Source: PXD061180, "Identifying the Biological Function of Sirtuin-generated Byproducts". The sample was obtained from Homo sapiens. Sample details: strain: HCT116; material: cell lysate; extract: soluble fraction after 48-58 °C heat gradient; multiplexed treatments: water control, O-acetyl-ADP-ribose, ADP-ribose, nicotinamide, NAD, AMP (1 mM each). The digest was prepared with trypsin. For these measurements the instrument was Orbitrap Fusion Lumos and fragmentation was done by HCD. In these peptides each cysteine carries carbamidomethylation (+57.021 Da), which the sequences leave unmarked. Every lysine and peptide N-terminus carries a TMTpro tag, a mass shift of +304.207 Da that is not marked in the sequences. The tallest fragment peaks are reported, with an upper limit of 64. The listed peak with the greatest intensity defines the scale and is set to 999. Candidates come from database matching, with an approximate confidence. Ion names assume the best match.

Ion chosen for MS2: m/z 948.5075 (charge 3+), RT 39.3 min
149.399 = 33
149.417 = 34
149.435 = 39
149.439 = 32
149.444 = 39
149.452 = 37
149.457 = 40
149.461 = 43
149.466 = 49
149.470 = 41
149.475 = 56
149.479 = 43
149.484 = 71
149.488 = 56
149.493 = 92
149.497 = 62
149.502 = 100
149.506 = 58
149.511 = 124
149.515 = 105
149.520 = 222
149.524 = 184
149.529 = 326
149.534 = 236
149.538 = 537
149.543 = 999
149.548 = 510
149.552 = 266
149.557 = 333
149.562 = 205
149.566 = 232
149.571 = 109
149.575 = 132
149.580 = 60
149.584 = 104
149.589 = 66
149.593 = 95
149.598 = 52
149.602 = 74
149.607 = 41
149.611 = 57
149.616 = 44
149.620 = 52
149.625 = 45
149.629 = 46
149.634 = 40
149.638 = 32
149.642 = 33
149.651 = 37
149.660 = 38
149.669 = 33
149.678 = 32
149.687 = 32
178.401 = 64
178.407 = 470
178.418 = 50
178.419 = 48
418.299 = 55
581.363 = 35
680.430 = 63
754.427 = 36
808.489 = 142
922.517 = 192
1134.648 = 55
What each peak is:
754.43  y4
922.52  y6 +PA
418.30  b1 +I
581.36  b2 +Y
680.43  b3 +V
808.49  b4 +Q
1134.65  b7 +PQT
Call: IYVQPQTPQSQM[+15.9949]SLPASSEK
Confidence: 0.90
Other candidates: none found
Mods: oxidation on M12
Precursor error: -0.9 ppm
Intensity explained: 8%
Bonds covered: 7 of 19
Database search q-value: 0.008
Protein's organism: Homo sapiens
Neutral mass: 2842.501 Da
Order taken from the database: P5-T7, P8-L14, P15-A16, S17-K20